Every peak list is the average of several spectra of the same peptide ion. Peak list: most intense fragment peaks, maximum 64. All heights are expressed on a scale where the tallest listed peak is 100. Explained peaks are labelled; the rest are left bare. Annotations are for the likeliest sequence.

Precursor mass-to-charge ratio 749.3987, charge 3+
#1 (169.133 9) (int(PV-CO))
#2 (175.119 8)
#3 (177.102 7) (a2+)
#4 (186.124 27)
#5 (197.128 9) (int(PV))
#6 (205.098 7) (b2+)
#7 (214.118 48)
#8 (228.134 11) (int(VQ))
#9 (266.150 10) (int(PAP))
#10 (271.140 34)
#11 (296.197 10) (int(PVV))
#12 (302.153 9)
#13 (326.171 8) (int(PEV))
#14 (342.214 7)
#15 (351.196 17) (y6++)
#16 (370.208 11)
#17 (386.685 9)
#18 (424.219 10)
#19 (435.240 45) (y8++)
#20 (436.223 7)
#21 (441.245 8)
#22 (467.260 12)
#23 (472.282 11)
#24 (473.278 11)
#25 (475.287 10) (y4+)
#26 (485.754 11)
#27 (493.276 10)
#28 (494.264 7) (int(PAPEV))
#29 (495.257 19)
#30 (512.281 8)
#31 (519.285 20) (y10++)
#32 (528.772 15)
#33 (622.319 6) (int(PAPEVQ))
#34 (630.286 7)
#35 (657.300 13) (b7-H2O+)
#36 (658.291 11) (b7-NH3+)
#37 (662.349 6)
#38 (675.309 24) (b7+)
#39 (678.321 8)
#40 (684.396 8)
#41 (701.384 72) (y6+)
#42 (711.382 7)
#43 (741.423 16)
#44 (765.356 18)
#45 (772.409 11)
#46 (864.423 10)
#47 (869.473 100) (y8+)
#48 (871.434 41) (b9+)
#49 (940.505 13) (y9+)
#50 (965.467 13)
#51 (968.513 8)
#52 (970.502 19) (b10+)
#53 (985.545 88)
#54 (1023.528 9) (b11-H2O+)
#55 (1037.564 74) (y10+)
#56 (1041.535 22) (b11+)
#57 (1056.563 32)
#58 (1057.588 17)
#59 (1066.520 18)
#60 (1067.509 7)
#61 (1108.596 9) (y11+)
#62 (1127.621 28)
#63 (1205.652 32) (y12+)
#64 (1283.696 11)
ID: FGQGE[Methyl]AAPVVAPAPAPAPEVQTK (near certain, 99%)
Share of listed intensity explained: 51%
Order not fixed by the main ion series: F1-G2, Q3-A7, P8-V9, P16-A17, P18-E19, V20-K23

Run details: The sample originates from Escherichia coli. Acquired with HCD fragmentation.